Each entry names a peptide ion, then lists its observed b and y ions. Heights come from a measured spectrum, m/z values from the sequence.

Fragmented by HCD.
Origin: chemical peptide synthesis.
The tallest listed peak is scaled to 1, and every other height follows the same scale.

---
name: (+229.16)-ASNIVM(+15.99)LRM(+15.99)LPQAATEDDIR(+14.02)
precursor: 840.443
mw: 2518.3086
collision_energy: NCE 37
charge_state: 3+
moz: [189.1346,301.2073,302.2187,388.2393,417.2456,502.2823,532.2725,565.2778,615.3663,695.8911,714.4348,762.3629,808.4467,829.9302,843.9653,861.4702,904.4371,974.5542,1032.4956,1052.0425,1109.5559,1110.0615,1129.5483,1242.6324]
relInt: [0.15,0.50,1.00,0.20,0.11,0.44,0.03,0.03,0.73,0.01,0.62,0.01,0.08,0.05,0.01,0.18,0.02,0.13,0.01,0.09,0.06,0.08,0.11,0.02]
assignment: ["y1","b1","y2","b2","y3","b3","y4","y10 2+","b4","b10 2+","b5","y6","b12 2+","y14 2+","b13 2+","b6","y8","b7","y9","b17 2+","b18 2+","y19 2+","y10","y11"]

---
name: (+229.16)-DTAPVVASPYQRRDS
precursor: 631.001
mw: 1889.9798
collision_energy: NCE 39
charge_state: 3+
moz: [106.0499,345.1971,377.1779,446.2448,461.2305,504.7465,517.2819,540.2651,589.7993,614.3347,687.8599,713.4031,723.3784,757.9119,773.9023,812.4716,883.5087,921.4537,1079.5228]
relInt: [0.02,0.31,0.04,0.17,0.08,0.04,1.00,0.04,0.04,0.12,0.15,0.85,0.06,0.02,0.15,0.17,0.06,0.04,0.04]
assignment: ["y1","b1","y3","b2","y7 2+","y8 2+","b3","y9 2+","y10 2+","b4","y12 2+","b5","y13 2+","b12 2+","y14 2+","b6","b7","y7","y9"]

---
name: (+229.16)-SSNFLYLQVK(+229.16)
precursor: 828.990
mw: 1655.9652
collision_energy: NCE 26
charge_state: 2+
moz: [317.2022,376.2757,404.2343,475.3441,518.2772,603.4027,665.3456,716.4868,778.4297,879.5501,941.4930,992.6342,1054.5770,1139.7026,1182.6356,1253.7455,1281.7041,1340.7776]
relInt: [0.26,1.00,0.14,0.50,0.26,0.57,0.49,0.60,0.76,0.74,0.72,0.38,0.48,0.16,0.52,0.13,0.46,0.16]
assignment: ["b1","y1","b2","y2","b3","y3","b4","y4","b5","y5","b6","y6","b7","y7","b8","y8","b9","y9"]

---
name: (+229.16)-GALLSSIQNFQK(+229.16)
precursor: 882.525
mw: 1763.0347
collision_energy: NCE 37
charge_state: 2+
moz: [287.1917,358.2288,376.2757,471.3128,504.3343,584.3969,651.4027,671.4290,758.4610,765.4457,871.5450,893.5042,999.6036,1006.5883,1093.6204,1113.6465,1180.6523,1260.7150,1293.7365,1388.7736,1406.8204,1477.8575]
relInt: [0.23,0.80,0.83,1.00,0.38,0.67,0.26,0.39,0.44,0.32,0.24,0.33,0.25,0.10,0.18,0.25,0.29,0.11,0.13,0.09,0.12,0.03]
assignment: ["b1","b2","y1","b3","y2","b4","y3","b5","b6","y4","b7","y5","b8","y6","y7","b9","y8","b10","y9","b11","y10","y11"]

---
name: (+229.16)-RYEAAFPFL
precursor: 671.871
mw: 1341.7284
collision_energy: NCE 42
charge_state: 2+
moz: [132.1019,279.1703,375.2108,376.2231,386.2713,410.7294,484.2636,523.2915,532.7900,549.3347,678.3773,749.4144,820.4515,967.5199]
relInt: [0.07,0.70,0.45,0.33,0.29,1.00,0.70,0.03,0.29,0.04,0.31,0.41,0.88,0.52]
assignment: ["y1","y2","b4 2+","y3","b1","b5 2+","b6 2+","y4","b7 2+","b2","b3","b4","b5","b6"]

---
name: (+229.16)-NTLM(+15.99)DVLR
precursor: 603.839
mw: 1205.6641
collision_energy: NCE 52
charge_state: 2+
moz: [175.1190,288.2030,344.2131,387.2714,445.2608,502.2984,558.3448]
relInt: [1.00,0.09,0.35,0.40,0.45,0.07,0.16]
assignment: ["y1","y2","b1","y3","b2","y4","b3"]

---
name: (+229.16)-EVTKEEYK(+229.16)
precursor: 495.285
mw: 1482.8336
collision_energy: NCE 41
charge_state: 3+
moz: [270.1732,359.2128,376.2757,408.7369,458.2812,539.3391,559.3289,668.3817,687.4238,797.4243]
relInt: [0.04,0.35,1.00,0.09,0.29,0.38,0.24,0.18,0.08,0.14]
assignment: ["y2 2+","b1","y1","b5 2+","b2","y2","b3","y3","b4","y4"]

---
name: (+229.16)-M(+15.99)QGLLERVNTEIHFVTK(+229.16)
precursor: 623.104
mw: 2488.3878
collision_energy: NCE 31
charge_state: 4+
moz: [376.2757,430.7632,477.3234,487.3052,576.3918,589.6522,638.6750,662.3842,671.6978,694.3819,705.3804,723.4603,758.9032,815.4452,860.5192,883.9747]
relInt: [0.16,0.28,0.80,0.20,0.80,0.64,0.28,0.04,0.12,0.04,0.04,0.68,0.68,1.00,0.04,0.20]
assignment: ["y1","y5 2+","y2","y6 2+","y3","b13 3+","b14 3+","y15 3+","b15 3+","b10 2+","b16 3+","y4","b11 2+","b12 2+","y5","b13 2+"]

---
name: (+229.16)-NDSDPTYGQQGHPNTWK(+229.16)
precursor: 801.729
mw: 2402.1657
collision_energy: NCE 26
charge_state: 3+
moz: [661.2991,765.3445,871.9442,874.4984]
relInt: [0.43,0.71,0.57,1.00]
assignment: ["b4","b12 2+","y13 2+","y5"]

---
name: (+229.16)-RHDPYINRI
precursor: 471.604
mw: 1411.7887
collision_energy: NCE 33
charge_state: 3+
moz: [262.1688,319.6822,386.2713,388.2267,402.2459,449.7403,506.2823,515.3300,678.3933,775.4461]
relInt: [0.02,1.00,0.02,0.01,0.01,0.01,0.01,0.02,0.01,0.30]
assignment: ["b2 2+","b3 2+","b1","y6 2+","y3","b5 2+","b6 2+","y4","y5","y6"]

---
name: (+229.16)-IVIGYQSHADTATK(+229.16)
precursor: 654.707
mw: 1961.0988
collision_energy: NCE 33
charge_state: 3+
moz: [343.2543,376.2757,442.3227,477.3234,486.7692,530.2852,548.3605,555.4067,564.3242,599.8427,612.4282,649.4082,657.3562,704.3569,707.8801,764.4351,775.4915,810.4332,835.4723,903.5501,990.5822,1059.5632,1127.6411]
relInt: [0.19,0.35,0.23,0.41,0.31,0.05,0.34,0.30,0.41,0.36,0.41,0.54,0.48,0.15,0.09,1.00,0.36,0.15,0.88,0.56,0.68,0.16,0.05]
assignment: ["b1","y1","b2","y2","y7 2+","y8 2+","y3","b3","b8 2+","b9 2+","b4","y4","b10 2+","y11 2+","b11 2+","y5","b5","y13 2+","y6","b6","b7","y8","b8"]

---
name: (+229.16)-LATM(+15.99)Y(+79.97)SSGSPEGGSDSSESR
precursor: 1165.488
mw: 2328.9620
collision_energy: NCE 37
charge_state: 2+
moz: [175.1190,262.1510,343.2543,391.1936,414.2914,478.2256,515.3391,565.2576,680.2845,767.3166,824.3381,881.3596,1010.4021,1107.4548,1194.4869,1251.5084,1338.5404,1425.5724]
relInt: [0.22,0.44,0.71,0.08,0.53,0.12,0.31,1.00,0.08,0.05,0.12,0.44,0.06,0.55,0.11,0.18,0.14,0.13]
assignment: ["y1","y2","b1","y3","b2","y4","b3","y5","y6","y7","y8","y9","y10","y11","y12","y13","y14","y15"]

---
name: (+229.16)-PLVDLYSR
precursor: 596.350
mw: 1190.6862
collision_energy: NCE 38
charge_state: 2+
moz: [175.1190,262.1510,327.2230,425.2143,440.3070,538.2984,539.3754,653.3253,654.4024,752.3937,767.4865,865.4778,930.5498]
relInt: [0.43,0.07,0.02,0.05,0.23,1.00,0.13,0.08,0.96,0.08,0.34,0.06,0.11]
assignment: ["y1","y2","b1","y3","b2","y4","b3","y5","b4","y6","b5","y7","b6"]